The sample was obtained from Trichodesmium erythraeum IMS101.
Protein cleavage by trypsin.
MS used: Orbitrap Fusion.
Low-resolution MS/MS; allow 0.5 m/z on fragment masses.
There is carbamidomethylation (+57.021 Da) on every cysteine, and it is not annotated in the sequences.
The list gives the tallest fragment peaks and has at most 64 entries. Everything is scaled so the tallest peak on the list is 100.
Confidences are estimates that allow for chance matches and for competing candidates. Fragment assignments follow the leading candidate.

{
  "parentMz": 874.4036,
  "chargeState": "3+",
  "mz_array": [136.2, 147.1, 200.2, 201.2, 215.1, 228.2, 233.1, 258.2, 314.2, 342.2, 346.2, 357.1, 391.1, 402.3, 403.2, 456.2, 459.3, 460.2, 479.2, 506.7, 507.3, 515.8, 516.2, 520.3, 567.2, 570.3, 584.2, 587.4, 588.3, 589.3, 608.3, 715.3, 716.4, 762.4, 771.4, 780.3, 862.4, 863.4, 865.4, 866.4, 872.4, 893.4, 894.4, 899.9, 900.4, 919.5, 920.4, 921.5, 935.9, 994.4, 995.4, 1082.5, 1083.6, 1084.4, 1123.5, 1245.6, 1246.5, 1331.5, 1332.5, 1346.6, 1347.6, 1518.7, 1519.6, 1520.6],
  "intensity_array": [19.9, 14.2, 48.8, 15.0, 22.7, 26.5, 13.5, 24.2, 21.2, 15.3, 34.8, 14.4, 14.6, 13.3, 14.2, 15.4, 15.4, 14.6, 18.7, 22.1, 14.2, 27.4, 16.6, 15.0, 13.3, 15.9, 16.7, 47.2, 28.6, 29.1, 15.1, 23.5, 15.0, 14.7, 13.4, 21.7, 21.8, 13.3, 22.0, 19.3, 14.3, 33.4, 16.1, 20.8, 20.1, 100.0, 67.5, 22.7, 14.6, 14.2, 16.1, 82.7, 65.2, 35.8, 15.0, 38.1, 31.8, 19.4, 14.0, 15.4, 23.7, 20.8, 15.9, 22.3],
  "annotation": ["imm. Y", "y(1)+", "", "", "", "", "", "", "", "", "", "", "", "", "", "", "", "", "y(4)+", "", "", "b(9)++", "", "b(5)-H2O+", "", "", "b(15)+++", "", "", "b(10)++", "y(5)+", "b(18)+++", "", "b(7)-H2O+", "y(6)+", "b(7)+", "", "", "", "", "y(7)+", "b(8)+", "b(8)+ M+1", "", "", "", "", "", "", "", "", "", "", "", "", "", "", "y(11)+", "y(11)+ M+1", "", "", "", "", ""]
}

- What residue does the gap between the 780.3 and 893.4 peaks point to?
  Delta = 113.1; match: leucine or isoleucine (L/I) (residue mass 113.1).

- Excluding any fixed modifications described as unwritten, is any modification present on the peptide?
  No, none.

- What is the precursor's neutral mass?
  Take the m/z, subtract 1.00728, multiply what remains by 3, and you get 2620.189 Da.

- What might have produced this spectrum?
  1. EGIHTQNIHFITDQDTYESNMK	0.99

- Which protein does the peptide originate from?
  MscS Mechanosensitive ion channel (Tery_4761, Q10VK9), residues 365 to 386.

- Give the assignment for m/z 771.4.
  m/z 771.4 is y(6)+: the last 6 residues (YESNMK), charge 1+.

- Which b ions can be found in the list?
  b7, b8, b9, b10, b15 and b18.